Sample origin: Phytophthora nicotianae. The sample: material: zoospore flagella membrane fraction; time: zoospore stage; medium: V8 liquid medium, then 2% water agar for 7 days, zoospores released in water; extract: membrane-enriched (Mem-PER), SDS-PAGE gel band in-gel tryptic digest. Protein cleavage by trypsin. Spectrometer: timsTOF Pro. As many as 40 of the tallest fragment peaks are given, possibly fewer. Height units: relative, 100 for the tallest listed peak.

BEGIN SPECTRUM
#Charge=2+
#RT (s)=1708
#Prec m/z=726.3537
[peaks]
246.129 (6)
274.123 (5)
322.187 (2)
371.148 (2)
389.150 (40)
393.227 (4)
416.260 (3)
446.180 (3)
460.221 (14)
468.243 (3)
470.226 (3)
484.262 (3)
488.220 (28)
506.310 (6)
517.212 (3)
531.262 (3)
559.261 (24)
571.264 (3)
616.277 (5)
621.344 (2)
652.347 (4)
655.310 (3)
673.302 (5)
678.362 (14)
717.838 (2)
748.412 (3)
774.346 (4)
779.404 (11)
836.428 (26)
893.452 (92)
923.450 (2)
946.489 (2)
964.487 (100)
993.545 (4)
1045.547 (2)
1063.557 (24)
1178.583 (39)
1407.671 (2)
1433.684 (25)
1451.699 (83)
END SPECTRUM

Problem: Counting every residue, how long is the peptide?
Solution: Length: 14 residues.

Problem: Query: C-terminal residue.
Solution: Arginine, i.e. R.

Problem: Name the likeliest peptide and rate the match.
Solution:
1. C[+57.0215]LDVAGGTGDIAFR	0.99

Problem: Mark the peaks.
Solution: 246.129 (a2), 274.123 (b2), 322.187 (y2), 389.150 (b3), 393.227 (y3), 460.221 (a4), 488.220 (b4), 506.310 (y4), 531.262 (a5), 559.261 (b5), 616.277 (b6), 621.344 (y5), 673.302 (b7), 678.362 (y6), 717.838 (precursor-17^2), 774.346 (b8), 779.404 (y7), 836.428 (y8), 893.452 (y9), 946.489 (y10-18), 964.487 (y10), 1045.547 (y11-18), 1063.557 (y11), 1178.583 (y12), 1451.699 (precursor)

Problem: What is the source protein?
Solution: 2-methoxy-6-polyprenyl-1,4-benzoquinol methylase, mitochondrial (L914_05067, W2JE15), residues 99 to 112 (other genes whose proteins hold it: 1).